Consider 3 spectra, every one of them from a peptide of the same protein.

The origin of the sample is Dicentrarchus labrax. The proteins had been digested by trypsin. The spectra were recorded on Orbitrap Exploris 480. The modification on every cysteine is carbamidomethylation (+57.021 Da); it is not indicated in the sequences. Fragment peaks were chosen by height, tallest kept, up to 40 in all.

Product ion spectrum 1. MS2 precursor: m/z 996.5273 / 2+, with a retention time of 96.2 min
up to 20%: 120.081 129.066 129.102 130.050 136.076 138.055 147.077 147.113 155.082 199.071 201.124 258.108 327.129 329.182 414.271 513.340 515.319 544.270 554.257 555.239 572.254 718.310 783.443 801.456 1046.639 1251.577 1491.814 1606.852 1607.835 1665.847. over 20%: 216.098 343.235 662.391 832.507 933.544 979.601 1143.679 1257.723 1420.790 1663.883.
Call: TNIGN[+0.9840]AYNPLTGIFTAPVK, 0.98
Ions assigned:
- y1, 147.113
- y3, 343.235
- y4, 414.271
- y5, 515.319
- y6, 662.391
- y9, 933.544
- y10, 1046.639
- y11, 1143.679
- y12, 1257.723
- y13, 1420.790
- y14, 1491.814
- y15, 1606.852
- y16, 1663.883
- b2, 216.098
- b3, 329.182
- y1-H2O, 129.102
- b2-NH3, 199.071
- b6-H2O, 554.257
- b6-NH3, 555.239
- b7-NH3, 718.310
- immonium F, 120.081
- immonium Y, 136.076

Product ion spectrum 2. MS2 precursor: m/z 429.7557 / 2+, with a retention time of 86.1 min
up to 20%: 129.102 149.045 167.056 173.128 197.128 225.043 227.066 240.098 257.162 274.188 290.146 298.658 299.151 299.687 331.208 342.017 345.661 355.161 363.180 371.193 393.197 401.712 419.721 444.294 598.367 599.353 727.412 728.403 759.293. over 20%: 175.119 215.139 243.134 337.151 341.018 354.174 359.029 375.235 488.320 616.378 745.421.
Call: LEQLTVR, 0.99
Ions assigned:
- y1, 175.119
- y2, 274.188
- y3, 375.235
- y4, 488.320
- y5, 616.378
- y6, 745.421
- b2, 243.134
- b3, 371.193
- y2-NH3, 257.162
- y5-H2O, 598.367
- y5-NH3, 599.353
- y5-H2O²⁺, 299.687
- y6-H2O, 727.412
- a2, 215.139

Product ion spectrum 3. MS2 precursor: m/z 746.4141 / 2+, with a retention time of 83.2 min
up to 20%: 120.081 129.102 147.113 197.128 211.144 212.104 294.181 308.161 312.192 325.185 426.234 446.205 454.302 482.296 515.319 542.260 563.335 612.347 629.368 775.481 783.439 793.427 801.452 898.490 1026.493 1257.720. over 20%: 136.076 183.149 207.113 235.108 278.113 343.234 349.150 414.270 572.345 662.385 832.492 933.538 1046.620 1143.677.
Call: AYNPLTGIFTAPVK, 0.99
Ions assigned:
- y1, 147.113
- y3, 343.234
- y4, 414.270
- y5, 515.319
- y6, 662.385
- y8, 832.492
- y9, 933.538
- y10, 1046.620
- y11, 1143.677
- y11²⁺, 572.345
- y12, 1257.720
- y12²⁺, 629.368
- b2, 235.108
- b3, 349.150
- b4, 446.205
- y1-H2O, 129.102
- y11-H2O²⁺, 563.335
- b5-NH3, 542.260
- a2, 207.113
- int PL-CO, 183.149
- int PV, 197.128
- int PL, 211.144
- int NP, 212.104
- int YN, 278.113
- int PLT-H2O, 294.181
- int PLT, 312.192
- int NPL, 325.185
- int NPLT, 426.234
- int PLTGI, 482.296
- immonium F, 120.081
- immonium Y, 136.076

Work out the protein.
C1q domain-containing protein (LOC127368403, A0A8C4E9R9).

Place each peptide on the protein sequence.
LEQLTVR (30-36), TNIGNAYNPLTGIFTAPVK (83-101), AYNPLTGIFTAPVK (88-101).

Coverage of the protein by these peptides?
Of 182 residues, they cover 26 (14%).